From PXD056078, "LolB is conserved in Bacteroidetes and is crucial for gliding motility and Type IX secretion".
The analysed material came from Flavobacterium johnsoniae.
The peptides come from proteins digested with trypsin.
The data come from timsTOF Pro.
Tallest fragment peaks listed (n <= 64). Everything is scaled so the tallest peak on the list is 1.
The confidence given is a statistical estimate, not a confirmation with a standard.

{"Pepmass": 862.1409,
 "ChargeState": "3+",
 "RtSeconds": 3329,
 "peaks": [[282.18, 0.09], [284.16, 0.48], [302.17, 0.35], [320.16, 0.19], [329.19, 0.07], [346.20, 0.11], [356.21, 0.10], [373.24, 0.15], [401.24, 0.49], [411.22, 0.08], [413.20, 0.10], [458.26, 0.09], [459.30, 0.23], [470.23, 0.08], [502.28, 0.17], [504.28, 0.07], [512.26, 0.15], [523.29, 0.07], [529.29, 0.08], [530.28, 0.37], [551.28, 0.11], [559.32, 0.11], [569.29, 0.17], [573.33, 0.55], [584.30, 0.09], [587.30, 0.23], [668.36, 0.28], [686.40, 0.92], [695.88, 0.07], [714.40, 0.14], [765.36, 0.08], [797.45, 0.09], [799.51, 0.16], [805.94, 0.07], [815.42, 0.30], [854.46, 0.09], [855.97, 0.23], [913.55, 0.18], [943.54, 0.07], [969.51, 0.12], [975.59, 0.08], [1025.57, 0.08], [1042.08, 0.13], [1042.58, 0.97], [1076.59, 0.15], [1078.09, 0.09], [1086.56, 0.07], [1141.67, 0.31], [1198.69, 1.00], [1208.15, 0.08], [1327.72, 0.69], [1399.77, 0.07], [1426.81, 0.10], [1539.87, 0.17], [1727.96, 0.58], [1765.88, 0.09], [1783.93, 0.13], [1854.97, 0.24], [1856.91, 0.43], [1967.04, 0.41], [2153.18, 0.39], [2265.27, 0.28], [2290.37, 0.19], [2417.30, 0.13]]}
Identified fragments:
b3	320.16
b5	504.28
y5	559.32
b18-NH3^2+	969.51
y20^2+	1076.59
y16-H2O	1765.88
y16	1783.93
y17	1854.97
y21	2265.27
Match: TAFIALLAYADGEKTYIIAQNGLK
Posterior probability: 0.90
Other contenders: none close
Mods: none | Elemental formula: C120H190N28O35 | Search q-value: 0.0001 | Protein: Large ribosomal subunit protein uL2 (rplB, A5FMZ7) | Protein's organism: Flavobacterium johnsoniae | Measured neutral mass: 2583.401 Da | Order not shown by the fragments: T1-F3, Y9-A19, Q20-K24